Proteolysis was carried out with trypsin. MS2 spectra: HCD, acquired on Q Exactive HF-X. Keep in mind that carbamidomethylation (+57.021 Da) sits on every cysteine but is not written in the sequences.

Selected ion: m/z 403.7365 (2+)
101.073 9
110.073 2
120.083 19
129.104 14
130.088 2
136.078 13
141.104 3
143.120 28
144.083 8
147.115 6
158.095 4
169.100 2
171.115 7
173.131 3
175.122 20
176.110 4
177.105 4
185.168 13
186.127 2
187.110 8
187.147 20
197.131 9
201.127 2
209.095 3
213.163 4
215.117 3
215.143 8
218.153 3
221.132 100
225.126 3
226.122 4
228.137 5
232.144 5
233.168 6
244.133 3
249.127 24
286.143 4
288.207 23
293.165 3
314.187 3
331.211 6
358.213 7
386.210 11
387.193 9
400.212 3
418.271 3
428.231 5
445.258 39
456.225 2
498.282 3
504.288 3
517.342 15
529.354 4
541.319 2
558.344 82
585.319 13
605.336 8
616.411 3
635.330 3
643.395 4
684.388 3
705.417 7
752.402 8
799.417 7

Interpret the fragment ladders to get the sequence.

The precursor is at m/z 403.7365, its charge is 2+, and its neutral mass is 805.458 Da.

With water plus a proton (19.018) as the starting point, the y ladder from the C-terminus reads:
y1 175.122: +156.104 = R
y2 232.144: +57.022 = G
y3 331.211: +99.067 = V
y4 445.258: +114.047 = N
y5 558.344: +113.086 = L/I
y6 705.417: +147.073 = F
Spacing between the final y ion and MH+: 101.05 = T

TFINVGR, calculated mass 805.445 Da, is the peptide that was matched. Telling L from I takes more than these masses.

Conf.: 99%
Assigned peaks:
imm(F) 120.083
y1-NH3 158.095
y1 175.122
y2-NH3 215.117
a2 221.132
internal IN 228.137
y2 232.144
b2 249.127
y3-NH3 314.187
y3 331.211
y4-NH3 428.231
y4 445.258
y5-NH3 541.319
y5 558.344
y6 705.417